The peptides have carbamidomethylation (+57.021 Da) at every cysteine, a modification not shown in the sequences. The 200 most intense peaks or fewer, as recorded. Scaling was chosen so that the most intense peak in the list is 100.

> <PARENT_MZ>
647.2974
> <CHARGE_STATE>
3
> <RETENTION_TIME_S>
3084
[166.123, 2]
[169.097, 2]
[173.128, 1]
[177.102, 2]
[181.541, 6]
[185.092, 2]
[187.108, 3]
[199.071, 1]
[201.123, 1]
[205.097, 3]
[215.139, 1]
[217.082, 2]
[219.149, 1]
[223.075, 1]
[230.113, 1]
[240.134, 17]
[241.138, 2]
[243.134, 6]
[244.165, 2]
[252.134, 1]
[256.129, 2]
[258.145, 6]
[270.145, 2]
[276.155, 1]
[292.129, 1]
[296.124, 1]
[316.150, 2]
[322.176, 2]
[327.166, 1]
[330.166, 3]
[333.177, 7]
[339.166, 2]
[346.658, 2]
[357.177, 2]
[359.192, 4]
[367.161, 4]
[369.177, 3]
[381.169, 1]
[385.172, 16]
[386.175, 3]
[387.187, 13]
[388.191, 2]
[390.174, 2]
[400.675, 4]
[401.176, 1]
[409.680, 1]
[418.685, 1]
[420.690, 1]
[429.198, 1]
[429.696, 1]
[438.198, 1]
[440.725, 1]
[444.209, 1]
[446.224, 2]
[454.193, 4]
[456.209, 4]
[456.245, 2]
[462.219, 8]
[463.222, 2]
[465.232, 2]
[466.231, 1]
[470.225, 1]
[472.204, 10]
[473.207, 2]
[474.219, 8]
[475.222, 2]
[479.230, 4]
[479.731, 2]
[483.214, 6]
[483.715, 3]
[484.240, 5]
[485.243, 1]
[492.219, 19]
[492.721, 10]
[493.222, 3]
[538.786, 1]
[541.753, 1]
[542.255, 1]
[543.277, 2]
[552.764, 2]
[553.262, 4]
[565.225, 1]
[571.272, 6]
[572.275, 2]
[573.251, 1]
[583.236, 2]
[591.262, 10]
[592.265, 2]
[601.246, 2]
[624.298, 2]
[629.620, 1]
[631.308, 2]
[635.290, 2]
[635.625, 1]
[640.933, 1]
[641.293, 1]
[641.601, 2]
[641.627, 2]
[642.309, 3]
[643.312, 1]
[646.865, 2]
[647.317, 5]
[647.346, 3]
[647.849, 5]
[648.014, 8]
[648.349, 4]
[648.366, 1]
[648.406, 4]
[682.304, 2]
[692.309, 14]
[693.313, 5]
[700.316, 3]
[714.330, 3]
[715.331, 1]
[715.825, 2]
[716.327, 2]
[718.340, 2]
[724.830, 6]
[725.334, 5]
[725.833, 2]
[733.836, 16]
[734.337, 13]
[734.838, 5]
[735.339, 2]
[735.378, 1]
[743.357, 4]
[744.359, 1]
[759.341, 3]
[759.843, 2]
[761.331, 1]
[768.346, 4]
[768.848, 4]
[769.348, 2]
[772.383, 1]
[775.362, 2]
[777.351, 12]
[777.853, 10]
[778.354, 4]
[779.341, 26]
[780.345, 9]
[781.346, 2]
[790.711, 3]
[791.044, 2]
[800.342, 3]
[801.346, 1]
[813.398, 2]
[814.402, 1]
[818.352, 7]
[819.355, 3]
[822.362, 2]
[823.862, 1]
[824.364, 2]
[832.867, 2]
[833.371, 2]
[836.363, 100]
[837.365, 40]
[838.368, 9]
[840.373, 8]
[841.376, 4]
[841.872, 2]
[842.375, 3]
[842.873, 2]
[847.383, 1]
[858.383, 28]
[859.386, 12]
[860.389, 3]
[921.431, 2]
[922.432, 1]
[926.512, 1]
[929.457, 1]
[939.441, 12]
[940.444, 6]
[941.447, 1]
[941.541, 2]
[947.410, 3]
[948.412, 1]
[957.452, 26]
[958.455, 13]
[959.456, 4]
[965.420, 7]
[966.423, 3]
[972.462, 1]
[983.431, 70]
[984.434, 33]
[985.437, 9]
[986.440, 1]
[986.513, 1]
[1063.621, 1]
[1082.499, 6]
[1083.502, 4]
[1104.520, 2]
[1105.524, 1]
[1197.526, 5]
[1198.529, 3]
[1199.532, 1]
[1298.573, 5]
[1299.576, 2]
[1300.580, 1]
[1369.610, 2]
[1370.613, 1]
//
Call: GSLESPATDVFGSTEEGEK
How sure: very high, 99%
PTMs: none
Calculated mass: 1938.8694 Da
Bond coverage: 15 of 18
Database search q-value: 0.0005
Protein: 26S proteasome non-ATPase regulatory subunit 12 (PSMD12, O00232)
Protein positions: 331-349
Residues the ladder does not order: G1-L3, E18-K19
Annotation:
* 276.16 = y2 +EK
* 333.18 = y3 +G
* 462.22 = y4 +E
* 591.26 = y5 +E
* 692.31 = y6 +T
* 346.66 = y6(2+)
* 779.34 = y7 +S
* 390.17 = y7(2+)
* 836.36 = y8 +G
* 418.69 = y8(2+)
* 983.43 = y9 +F
* 492.22 = y9(2+)
* 1082.50 = y10 +V
* 541.75 = y10(2+)
* 1197.53 = y11 +D
* 1298.57 = y12 +T
* 1369.61 = y13 +A
* 733.84 = y14(2+) +P
* 777.35 = y15(2+) +S
* 258.15 = b3 +GSL
* 387.19 = b4 +E
* 474.22 = b5 +S
* 571.27 = b6 +P
* 642.31 = b7 +A
* 743.36 = b8 +T
* 858.38 = b9 +D
* 957.45 = b10 +V
* 1104.52 = b11 +F
* 316.15 = y3-NH3
* 444.21 = y4-H2O
* 573.25 = y5-H2O
* 761.33 = y7-H2O
* 381.17 = y7-H2O(2+)
* 818.35 = y8-H2O
* 409.68 = y8-H2O(2+)
* 965.42 = y9-H2O
* 483.21 = y9-H2O(2+)
* 724.83 = y14-H2O(2+)
* 768.35 = y15-H2O(2+)
* 832.87 = y16-H2O(2+)
* 240.13 = b3-H2O
* 369.18 = b4-H2O
* 456.21 = b5-H2O
* 553.26 = b6-H2O
* 624.30 = b7-H2O
* 840.37 = b9-H2O
* 939.44 = b10-H2O
* 359.19 = a4
* 446.22 = a5
* 543.28 = a6
* 929.46 = a10
* 641.29 = precursor-H2O(3+)
* 169.10 = int(PA)
* 173.13 = int(SL-CO)
* 177.10 = int(FG-CO)
* 185.09 = int(SP)
* 199.07 = int(ES-H2O)
* 201.12 = int(SL)
* 205.10 = int(FG)
* 215.14 = int(LE-CO)
* 217.08 = int(ES)
* 243.13 = int(LE)
* 252.13 = int(PAT-H2O)
* 256.13 = int(SPA)
* 270.15 = int(PAT)
* 292.13 = int(FGS)
* 330.17 = int(SLE)
* 357.18 = int(SPAT)
* 385.17 = int(ESPA)
* 463.22 = int(TDVF)
* 484.24 = int(PATDV)
* 631.31 = int(PATDVF)
* 241.14 = b3-H2O iso1
* 386.18 = int(ESPA) iso1
* 388.19 = b4 iso1
* 475.22 = b5 iso1
* 483.72 = y9-H2O(2+) iso1
* 485.24 = int(PATDV) iso1
* 492.72 = y9(2+) iso1
* 493.22 = y9(2+) iso2
* 542.26 = y10(2+) iso1
* 572.28 = b6 iso1
* 592.27 = y5 iso1
* 641.63 = precursor-H2O(3+) iso1
* 643.31 = b7 iso1
* 693.31 = y6 iso1
* 725.33 = y14-H2O(2+) iso1
* 725.83 = y14-H2O(2+) iso2
* 734.34 = y14(2+) iso1
* 734.84 = y14(2+) iso2
* 735.34 = y14(2+) iso3
* 744.36 = b8 iso1
* 768.85 = y15-H2O(2+) iso1
* 769.35 = y15-H2O(2+) iso2
* 777.85 = y15(2+) iso1
* 778.35 = y15(2+) iso2
* 780.35 = y7 iso1
* 781.35 = y7 iso2
* 819.36 = y8-H2O iso1
* 833.37 = y16-H2O(2+) iso1
* 837.37 = y8 iso1
* 838.37 = y8 iso2
* 841.38 = b9-H2O iso1
* 842.38 = b9-H2O iso2
* 859.39 = b9 iso1
* 860.39 = b9 iso2
* 940.44 = b10-H2O iso1
* 941.45 = b10-H2O iso2
* 958.46 = b10 iso1
* 959.46 = b10 iso2
* 966.42 = y9-H2O iso1
* 984.43 = y9 iso1
* 985.44 = y9 iso2
* 986.44 = y9 iso3
* 1083.50 = y10 iso1
* 1105.52 = b11 iso1
* 1198.53 = y11 iso1
* 1199.53 = y11 iso2
* 1299.58 = y12 iso1
* 1300.58 = y12 iso2
* 1370.61 = y13 iso1

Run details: Sampled organism(s): Homo sapiens. The sample: treatment: in situ SDA crosslinking with UV; fraction: SEC fraction 9. Proteins were cut into peptides with trypsin. Recorded on Orbitrap Eclipse.